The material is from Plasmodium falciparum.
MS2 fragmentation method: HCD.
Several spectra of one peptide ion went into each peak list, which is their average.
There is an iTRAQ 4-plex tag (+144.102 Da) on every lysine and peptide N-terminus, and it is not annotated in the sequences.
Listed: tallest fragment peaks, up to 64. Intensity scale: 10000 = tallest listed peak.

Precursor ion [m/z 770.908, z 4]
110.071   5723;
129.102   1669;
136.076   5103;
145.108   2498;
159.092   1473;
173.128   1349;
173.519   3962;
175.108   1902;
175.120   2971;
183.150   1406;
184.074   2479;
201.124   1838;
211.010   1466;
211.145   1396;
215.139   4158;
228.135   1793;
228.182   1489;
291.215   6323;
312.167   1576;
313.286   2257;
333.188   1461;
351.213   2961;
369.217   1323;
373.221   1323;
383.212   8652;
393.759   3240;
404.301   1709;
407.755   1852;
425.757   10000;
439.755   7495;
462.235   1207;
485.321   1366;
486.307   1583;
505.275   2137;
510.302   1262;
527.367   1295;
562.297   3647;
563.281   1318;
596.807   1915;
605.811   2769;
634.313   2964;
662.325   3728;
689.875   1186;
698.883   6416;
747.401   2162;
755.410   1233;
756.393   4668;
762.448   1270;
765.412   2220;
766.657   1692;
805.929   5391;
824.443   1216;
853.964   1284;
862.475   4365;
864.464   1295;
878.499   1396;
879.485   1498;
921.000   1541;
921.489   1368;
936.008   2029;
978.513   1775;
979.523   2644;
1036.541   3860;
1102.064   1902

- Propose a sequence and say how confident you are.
  KSM[+15.9949]NIMNSFLVDTFEKIATEASR (near certain, 99%)

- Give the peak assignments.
  145.108 (whole tag), 175.120 (y1), 228.135 (int(NI)), 333.188 (y3), 383.212 (b4^2), 439.755 (b5^2), 462.235 (y4), 505.275 (b6^2), 510.302 (y8^2), 562.297 (b7^2), 563.281 (y5), 596.807 (b8-18^2), 605.811 (b8^2), 634.313 (y6), 689.875 (y11-18^2), 698.883 (y11^2), 747.401 (y7), 756.393 (y12^2), 765.412 (b4), 766.657 (precursor-17^4), 805.929 (y13^2), 853.964 (y14-17^2), 862.475 (y14^2), 878.499 (b5), 936.008 (y15^2), 979.523 (y16^2), 1036.541 (y17^2), 1102.064 (y18^2)

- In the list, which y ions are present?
  y1, y3, y4, y5, y6, y7, y8, y11, y12, y13, y14, y15, y16, y17 and y18.

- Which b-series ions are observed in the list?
  b4, b5, b6, b7 and b8.